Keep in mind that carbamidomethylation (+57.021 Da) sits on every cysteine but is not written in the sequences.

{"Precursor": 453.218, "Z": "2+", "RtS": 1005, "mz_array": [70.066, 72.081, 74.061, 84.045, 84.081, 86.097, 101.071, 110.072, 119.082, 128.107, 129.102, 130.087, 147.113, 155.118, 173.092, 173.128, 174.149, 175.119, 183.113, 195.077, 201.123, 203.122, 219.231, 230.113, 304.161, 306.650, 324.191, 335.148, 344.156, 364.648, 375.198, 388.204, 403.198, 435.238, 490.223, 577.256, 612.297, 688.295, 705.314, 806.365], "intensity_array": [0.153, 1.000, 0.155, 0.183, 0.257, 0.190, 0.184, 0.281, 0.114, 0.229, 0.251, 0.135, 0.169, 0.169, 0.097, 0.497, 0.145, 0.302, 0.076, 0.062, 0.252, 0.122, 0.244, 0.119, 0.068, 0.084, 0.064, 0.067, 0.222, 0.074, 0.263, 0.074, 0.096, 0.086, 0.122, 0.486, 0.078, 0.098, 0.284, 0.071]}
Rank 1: VTQSDAER
Estimated confidence: 99%
Elemental formula: C35H60N12O16 | Calculated mass: 904.4250 Da | Bond coverage: 7 of 7 | Protein match: Bruchpilot, isoform L (brp, A0A0B4K6V0) | Protein's organism: Drosophila melanogaster | Precursor neutral mass: 904.421 Da | Residues the ladder does not order: none
Fragment matches: 72.081 [imm(V)]; 74.061 [imm(T)]; 84.045 [imm(E-H2O)]; 101.071 [imm(Q)]; 173.128 [a2]; 175.119 [y1]; 183.113 [b2-H2O]; 201.123 [b2]; 230.113 [internal TQ]; 304.161 [y2]; 344.156 [y6-H2O²⁺]; 375.198 [y3]; 490.223 [y4]; 577.256 [y5]; 688.295 [y6-NH3]; 705.314 [y6]; 806.365 [y7]

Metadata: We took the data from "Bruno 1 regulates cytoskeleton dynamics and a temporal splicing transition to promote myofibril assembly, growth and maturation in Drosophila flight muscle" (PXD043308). The sample was obtained from Drosophila melanogaster. Proteins were cut into peptides with trypsin. Peptides were fragmented with HCD and the spectra were recorded on Q Exactive HF.